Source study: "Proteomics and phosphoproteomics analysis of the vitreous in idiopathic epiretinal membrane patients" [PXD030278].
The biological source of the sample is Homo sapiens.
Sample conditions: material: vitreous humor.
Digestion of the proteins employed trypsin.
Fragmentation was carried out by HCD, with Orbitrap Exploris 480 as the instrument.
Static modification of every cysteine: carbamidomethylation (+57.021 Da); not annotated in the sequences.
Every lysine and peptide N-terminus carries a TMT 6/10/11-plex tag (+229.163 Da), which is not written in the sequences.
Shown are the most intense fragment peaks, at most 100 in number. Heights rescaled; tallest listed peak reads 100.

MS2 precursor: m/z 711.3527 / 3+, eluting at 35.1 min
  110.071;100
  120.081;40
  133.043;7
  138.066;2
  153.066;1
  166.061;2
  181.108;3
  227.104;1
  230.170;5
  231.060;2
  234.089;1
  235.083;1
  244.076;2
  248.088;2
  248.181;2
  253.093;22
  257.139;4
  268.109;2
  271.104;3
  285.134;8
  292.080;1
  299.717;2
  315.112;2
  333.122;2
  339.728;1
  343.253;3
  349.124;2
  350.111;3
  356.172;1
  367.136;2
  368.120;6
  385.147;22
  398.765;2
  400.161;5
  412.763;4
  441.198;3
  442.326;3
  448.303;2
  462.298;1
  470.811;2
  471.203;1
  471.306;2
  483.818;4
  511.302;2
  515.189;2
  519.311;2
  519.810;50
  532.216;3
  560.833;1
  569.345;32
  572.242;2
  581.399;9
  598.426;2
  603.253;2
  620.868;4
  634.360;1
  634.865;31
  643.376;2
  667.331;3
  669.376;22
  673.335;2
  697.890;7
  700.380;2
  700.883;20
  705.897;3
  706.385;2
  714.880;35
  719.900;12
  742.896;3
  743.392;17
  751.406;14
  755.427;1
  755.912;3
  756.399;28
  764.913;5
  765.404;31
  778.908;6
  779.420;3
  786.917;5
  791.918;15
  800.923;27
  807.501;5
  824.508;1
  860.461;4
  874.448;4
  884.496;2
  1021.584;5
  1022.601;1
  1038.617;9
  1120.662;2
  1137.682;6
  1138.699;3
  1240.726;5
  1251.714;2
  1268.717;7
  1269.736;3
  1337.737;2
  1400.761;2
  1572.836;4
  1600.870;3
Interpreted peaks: y(2) at 248.088, y(3) at 385.147, y(4) at 532.216, y(5) at 603.253, b(1) at 343.253, b(2) at 442.326, b(3) at 598.426, b(3)²⁺ at 299.717, b(5)²⁺ at 412.763, b(6)²⁺ at 462.298, b(7) at 1038.617, b(7)²⁺ at 519.810, b(8) at 1137.682, b(8)²⁺ at 569.345, b(9) at 1268.717, b(9)²⁺ at 634.865, b(10)²⁺ at 714.880, b(11)²⁺ at 765.404, b(12)²⁺ at 800.923, b(13)²⁺ at 874.448, y(2)-NH3 at 231.060, y(3)-H2O at 367.136, y(3)-NH3 at 368.120, y(4)-NH3 at 515.189, b(3)-NH3 at 581.399, b(4)-NH3²⁺ at 339.728, b(5)-NH3 at 807.501, b(7)-NH3 at 1021.584, b(7)-NH3²⁺ at 511.302, b(8)-NH3 at 1120.662, b(8)-NH3²⁺ at 560.833, b(11)-H2O²⁺ at 756.399, b(12)-H2O²⁺ at 791.918, a(9) at 1240.726, int. PE at 227.104, int. HD at 253.093, int. FH-CO at 257.139, int. FH at 285.134, int. MC at 292.080, int. CTA-H2O at 315.112, int. CTA at 333.122, int. AFH at 356.172, int. FHD at 400.161, int. PEVD at 441.198, imm. H at 110.071, imm. F at 120.081, imm. C(cam) at 133.043, intact tag at 230.170
First choice: LVRPEVDVMCTAFHDN [near certain, 99%]
PTMs: only the fixed ones
Error: -1.4 ppm
Intensity explained: 73%
From protein: Albumin (ALB, P02768)
Protein's organism: Homo sapiens
Precursor neutral mass: 2131.036 Da
Order not shown by the fragments: P4-E5, D15-N16